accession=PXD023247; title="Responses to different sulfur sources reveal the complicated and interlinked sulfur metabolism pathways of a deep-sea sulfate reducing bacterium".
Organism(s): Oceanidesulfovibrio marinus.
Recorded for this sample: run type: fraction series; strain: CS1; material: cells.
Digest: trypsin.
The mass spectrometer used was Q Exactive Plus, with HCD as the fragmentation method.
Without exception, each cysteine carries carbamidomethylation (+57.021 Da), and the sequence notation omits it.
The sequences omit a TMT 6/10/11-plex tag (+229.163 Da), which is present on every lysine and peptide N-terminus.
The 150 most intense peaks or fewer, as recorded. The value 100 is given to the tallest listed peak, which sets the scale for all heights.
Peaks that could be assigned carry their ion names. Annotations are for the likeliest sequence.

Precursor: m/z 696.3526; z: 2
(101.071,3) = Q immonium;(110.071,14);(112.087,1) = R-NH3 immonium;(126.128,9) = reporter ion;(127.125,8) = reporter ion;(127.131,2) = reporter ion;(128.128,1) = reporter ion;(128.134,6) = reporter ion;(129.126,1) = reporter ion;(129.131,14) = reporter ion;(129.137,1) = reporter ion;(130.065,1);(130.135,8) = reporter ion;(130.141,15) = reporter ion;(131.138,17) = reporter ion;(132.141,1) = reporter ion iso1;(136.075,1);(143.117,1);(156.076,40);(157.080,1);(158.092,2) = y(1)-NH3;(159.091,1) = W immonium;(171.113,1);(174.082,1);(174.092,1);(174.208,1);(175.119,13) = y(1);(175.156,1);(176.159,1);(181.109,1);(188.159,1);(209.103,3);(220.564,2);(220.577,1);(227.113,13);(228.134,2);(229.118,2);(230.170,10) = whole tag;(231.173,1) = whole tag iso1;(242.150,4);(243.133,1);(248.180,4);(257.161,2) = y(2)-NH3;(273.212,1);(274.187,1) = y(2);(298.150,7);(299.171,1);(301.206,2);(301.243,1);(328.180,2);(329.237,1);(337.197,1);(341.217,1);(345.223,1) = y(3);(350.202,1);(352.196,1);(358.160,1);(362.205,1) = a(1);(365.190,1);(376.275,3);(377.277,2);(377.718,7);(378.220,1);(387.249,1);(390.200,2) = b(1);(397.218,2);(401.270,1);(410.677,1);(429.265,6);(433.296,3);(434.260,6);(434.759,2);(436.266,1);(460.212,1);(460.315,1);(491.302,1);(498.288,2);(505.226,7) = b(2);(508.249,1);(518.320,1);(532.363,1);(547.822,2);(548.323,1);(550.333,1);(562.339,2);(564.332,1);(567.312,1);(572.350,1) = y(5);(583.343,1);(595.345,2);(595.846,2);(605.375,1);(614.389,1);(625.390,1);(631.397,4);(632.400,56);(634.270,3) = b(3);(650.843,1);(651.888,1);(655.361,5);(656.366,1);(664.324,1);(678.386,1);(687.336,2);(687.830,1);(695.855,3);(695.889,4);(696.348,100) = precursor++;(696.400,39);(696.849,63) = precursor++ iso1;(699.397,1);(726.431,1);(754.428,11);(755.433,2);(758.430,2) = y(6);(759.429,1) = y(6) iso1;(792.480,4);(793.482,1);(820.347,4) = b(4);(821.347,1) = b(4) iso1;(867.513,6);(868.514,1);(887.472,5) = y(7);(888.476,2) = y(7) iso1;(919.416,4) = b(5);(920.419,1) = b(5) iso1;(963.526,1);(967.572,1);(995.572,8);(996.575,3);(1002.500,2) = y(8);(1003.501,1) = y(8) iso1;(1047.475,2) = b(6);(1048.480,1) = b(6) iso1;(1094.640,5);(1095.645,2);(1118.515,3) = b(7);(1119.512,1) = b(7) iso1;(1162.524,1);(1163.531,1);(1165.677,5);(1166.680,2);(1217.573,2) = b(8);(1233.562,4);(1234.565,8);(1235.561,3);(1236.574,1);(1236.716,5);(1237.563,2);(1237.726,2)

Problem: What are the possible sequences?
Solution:
* CDEWVQAVR (prob. 99%)

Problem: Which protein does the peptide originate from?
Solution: asparagine synthase (glutamine-hydrolyzing) (DQK91_14100, A0A6P1ZE60), residues 22 to 30 (not unique: other genes encoding it, 1).

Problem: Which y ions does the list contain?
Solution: y1, y2, y3, y5, y6, y7 and y8.

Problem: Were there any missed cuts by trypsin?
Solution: There are none.